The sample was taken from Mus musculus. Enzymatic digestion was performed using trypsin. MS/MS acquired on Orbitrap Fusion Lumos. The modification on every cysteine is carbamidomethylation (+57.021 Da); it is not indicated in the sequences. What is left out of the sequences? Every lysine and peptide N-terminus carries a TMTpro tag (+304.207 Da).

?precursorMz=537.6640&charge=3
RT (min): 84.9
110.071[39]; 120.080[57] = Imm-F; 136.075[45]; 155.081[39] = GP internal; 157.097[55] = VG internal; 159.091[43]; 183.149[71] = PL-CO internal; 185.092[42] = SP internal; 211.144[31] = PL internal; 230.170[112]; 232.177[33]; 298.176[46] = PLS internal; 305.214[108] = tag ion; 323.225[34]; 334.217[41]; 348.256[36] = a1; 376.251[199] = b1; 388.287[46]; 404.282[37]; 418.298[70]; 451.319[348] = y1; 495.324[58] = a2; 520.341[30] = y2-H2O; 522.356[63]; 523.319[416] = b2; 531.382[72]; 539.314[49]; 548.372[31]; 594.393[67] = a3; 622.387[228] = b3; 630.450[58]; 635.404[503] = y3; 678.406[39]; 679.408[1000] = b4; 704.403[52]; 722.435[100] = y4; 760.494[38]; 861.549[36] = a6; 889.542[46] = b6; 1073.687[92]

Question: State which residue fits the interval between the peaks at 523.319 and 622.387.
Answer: Delta = 99.068; match: valine (V) (residue mass 99.068).

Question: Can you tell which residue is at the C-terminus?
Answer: Lysine, symbol K.

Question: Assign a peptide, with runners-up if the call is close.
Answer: AFVGPLSPSK
ID confidence: 0.99

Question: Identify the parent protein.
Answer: Ankyrin repeat and LEM domain-containing protein 2 (Ankle2, Q6P1H6), residues 529 to 538.

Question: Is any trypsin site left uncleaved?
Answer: No missed cleavages.